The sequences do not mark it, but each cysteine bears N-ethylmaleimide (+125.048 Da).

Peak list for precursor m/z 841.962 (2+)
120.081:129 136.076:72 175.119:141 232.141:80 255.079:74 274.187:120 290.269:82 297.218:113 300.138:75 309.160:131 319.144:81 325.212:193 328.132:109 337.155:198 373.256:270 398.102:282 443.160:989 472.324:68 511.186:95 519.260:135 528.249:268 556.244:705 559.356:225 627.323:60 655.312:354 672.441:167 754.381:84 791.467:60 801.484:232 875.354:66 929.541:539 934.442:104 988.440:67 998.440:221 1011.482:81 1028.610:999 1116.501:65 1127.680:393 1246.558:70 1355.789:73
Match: CVDLVVQELSVVVR
Conf.: high, 99%
Calculated monoisotopic mass: 1681.9073 Da
Explained intensity: 71%
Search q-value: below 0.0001
Protein match: Dynamin (shi, P27619)
Location: 423-436
Measured neutral mass: 1681.909 Da
Order not fixed by the main ion series: C1-V2
Fragment assignments:
  1028.610 y9
  443.160 b3
  556.244 b4
  929.541 y8
  1127.680 y10
  655.312 b5
  373.256 y3
  528.249 a4
  801.484 y7
  559.356 y5
  672.441 y6
  175.119 y1
  274.187 y2
  328.132 b2
  754.381 b6
  1011.482 b8
  300.138 a2
  1355.789 y12
  472.324 y4

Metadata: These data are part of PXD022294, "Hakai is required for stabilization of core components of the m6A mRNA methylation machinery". Source organism: Drosophila melanogaster. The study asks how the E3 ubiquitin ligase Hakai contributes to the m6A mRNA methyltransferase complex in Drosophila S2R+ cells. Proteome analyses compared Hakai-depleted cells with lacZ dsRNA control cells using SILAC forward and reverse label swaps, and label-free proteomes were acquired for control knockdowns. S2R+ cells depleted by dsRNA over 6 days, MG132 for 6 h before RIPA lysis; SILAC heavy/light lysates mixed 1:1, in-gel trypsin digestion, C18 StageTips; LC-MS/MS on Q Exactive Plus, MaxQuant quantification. Experimental condition: strain: S2R+; material: cells; genotype: control knockdown (lacZ dsRNA). Protease: trypsin. The fragmentation method was HCD, and the measurements were made on Q Exactive Plus.